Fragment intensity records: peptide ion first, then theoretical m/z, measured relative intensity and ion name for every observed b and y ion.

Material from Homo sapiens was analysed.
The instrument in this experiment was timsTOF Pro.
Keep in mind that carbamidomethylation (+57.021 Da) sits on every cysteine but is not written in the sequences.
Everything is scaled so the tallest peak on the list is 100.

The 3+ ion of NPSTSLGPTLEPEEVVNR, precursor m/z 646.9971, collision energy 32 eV
289.162 71 y2
299.135 54 b3
421.722 100 y7++
486.243 52 y8++
487.299 32 y4
616.341 85 y5
657.320 57 b7
745.384 64 y6
842.437 43 y7
855.421 27 b9
968.505 60 b10

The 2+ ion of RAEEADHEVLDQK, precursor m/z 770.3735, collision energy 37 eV
275.171 41 y2
390.198 70 y3
486.231 69 b4
602.351 93 y5
672.295 64 b6
731.393 100 y6
809.354 49 b7
868.452 88 y7
938.396 77 b8
1037.465 57 b9
1150.549 60 b10
1183.559 50 y10
1265.576 83 b11
1312.602 60 y11

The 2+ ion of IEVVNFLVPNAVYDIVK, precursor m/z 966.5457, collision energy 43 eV
243.134 18 b2
246.181 28 y2
342.202 41 b3
359.265 15 y3
441.271 19 b4
474.292 17 y4
555.314 10 b5
637.356 19 y5
702.382 36 b6
736.424 21 y6
807.461 17 y7
815.466 70 b7
914.535 22 b8
921.504 11 y8
1011.587 8 b9
1018.557 100 y9
1117.625 18 y10
1230.709 9 y11
1295.736 22 b12
1377.778 11 y12
1491.821 23 y13
1590.889 21 y14

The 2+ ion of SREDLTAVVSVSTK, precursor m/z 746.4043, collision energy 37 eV
244.140 29 b2
248.160 63 y2
335.193 100 y3
434.261 72 y4
488.210 53 b4
521.293 60 y5
620.361 51 y6
702.342 49 b6
719.430 73 y7
773.379 72 b7
872.447 47 b8
891.515 57 y9
971.516 65 b9
1004.599 59 y10
1058.548 82 b10
1157.616 39 b11
1244.648 47 b12
1248.668 65 y12
1345.696 36 b13

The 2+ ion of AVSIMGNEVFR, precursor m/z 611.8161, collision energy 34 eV
371.229 35 b4
421.256 62 y3
550.298 60 y4
664.341 56 y5
721.363 100 y6
852.403 69 y7
965.487 42 y8
1052.519 36 y9

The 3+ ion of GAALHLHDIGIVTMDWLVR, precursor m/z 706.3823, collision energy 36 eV
274.187 60 y2
408.212 100 b8++
464.754 86 b9++
493.264 22 b10++
563.330 65 b6
573.351 51 y4
688.378 36 y5
709.379 64 y12++
815.416 37 b8
819.418 89 y6
920.466 45 y7
985.521 81 b10
1019.534 69 y8
1098.605 40 b11
1132.618 7 y9
1189.640 57 y10
1197.674 50 b12

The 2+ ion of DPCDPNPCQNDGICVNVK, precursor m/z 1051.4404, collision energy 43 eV
360.224 63 y3
488.145 59 b4
585.197 54 b5
619.323 65 y5
699.240 51 b6
732.407 100 y6
789.429 100 y7
1084.382 25 b9
1403.641 49 y12
1483.558 40 b13
1614.736 46 y14

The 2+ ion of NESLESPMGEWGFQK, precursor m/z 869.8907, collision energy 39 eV
244.093 60 b2
331.125 20 b3
422.240 56 y3
444.209 23 b4
479.261 20 y4
573.251 36 b5
660.284 68 b6
665.341 25 y5
757.336 35 b7
851.405 38 y7
1074.441 4 b10
1079.498 37 y9
1166.530 100 y10
1295.573 29 y11
1408.657 53 y12
1495.689 22 y13

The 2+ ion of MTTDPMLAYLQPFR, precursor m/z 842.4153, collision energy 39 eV
449.170 32 b4
546.223 100 b5
547.299 90 y4
660.383 87 y5
790.347 40 b7
823.446 74 y6
894.483 51 y7
1007.567 50 y8
1235.661 66 y10

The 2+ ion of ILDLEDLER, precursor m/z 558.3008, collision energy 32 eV
304.162 100 y2
532.273 46 y4
661.315 29 y5
774.399 86 y6
889.426 56 y7
1002.510 50 y8

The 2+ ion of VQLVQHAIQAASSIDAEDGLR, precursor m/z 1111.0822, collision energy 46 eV
345.224 100 y3
660.331 59 y6
705.404 78 b6
776.441 76 b7
889.525 85 b8
1133.543 76 y11
1204.580 75 y12
1516.760 57 y15

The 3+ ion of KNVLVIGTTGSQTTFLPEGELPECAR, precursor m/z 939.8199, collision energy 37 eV
406.187 77 y3
455.298 56 b4
554.366 81 b5
579.266 85 y10++
632.282 95 y5
635.808 58 y11++
667.450 44 b6
700.891 66 b14++
709.343 66 y12++
745.366 58 y6
774.425 95 b15++
810.390 100 y14++
825.519 32 b8
830.967 71 b16++
944.015 86 b18++
972.525 54 b19++
1060.473 47 y9
1070.620 37 b11
1093.589 46 b21++
1132.547 63 y21++
1157.526 55 y10
1270.610 27 y11
1299.727 46 b13
1547.843 48 b15

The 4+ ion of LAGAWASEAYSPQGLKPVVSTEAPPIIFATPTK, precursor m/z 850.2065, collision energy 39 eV
313.187 49 b4
345.213 75 y3
446.261 47 y4
499.266 94 b5
542.824 100 y10++
570.303 30 b6
578.342 68 y11++
664.366 54 y6
777.451 51 y7
786.378 43 b8
857.415 70 b9
913.975 34 b18++
963.510 95 b19++
987.587 50 y9
1020.479 35 b10
1084.640 49 y10
1107.510 48 b11
1146.154 58 y22++
1155.677 20 y11

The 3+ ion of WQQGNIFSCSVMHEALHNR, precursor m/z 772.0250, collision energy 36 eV
315.145 61 b2
426.221 55 y3
443.204 35 b3
500.225 41 b4
504.246 53 y8++
539.305 71 y4
597.296 44 y10++
610.342 72 y5
720.827 36 y12++
727.352 79 b6
739.385 45 y6
794.361 84 y13++
850.903 59 y14++
876.443 87 y7
907.925 100 y15++
936.436 43 y16++
1000.465 40 y17++
1007.484 30 y8
1064.494 61 y18++
1106.552 51 y9
1193.584 60 y10
1353.615 57 y11